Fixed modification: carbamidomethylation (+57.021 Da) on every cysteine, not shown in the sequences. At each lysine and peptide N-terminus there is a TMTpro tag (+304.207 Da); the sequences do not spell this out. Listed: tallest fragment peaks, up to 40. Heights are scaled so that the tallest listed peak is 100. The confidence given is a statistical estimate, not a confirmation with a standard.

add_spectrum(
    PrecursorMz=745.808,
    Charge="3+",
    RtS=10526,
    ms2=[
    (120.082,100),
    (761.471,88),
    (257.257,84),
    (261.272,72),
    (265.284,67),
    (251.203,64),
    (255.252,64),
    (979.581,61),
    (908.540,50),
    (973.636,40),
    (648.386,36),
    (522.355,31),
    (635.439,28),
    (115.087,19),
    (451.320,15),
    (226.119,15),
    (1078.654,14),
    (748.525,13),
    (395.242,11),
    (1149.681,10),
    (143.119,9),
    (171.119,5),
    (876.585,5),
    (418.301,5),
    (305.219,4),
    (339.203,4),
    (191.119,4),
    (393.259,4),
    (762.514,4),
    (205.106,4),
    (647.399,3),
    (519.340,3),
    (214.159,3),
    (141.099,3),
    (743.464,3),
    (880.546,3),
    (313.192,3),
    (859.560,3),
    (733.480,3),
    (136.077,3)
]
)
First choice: ITELFAVALPQLLAK
Est. probability: 99%
Could also be: none
Modifications: only the fixed ones
Calculated mass: 2234.3899 Da
Matched intensity: 55%
Bond coverage: 14 of 14
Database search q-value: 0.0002
Precursor neutral mass: 2234.402 Da
Annotated peaks: 120.082 is F immonium; 226.119 is internal PQ; 339.203 is internal LPQ; 418.301 is b1; 451.320 is y1; 519.340 is b2; 522.355 is y2; 635.439 is y3; 648.386 is b3; 733.480 is a4; 743.464 is b4-H2O; 748.525 is y4; 761.471 is b4; 859.560 is y5-NH3; 876.585 is y5; 880.546 is a5; 908.540 is b5; 973.636 is y6; 979.581 is b6; 1078.654 is b7; 1149.681 is b8

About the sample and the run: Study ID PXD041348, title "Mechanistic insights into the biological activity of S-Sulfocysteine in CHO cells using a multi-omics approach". Sample organism: Cricetulus griseus. Experimental condition: run type: fraction series; strain: CHO-K1 GS; material: cells; extract: tryptic peptides, high pH reversed-phase fraction; fraction: fraction 4. Digestion: trypsin. Acquisition was done on timsTOF Pro.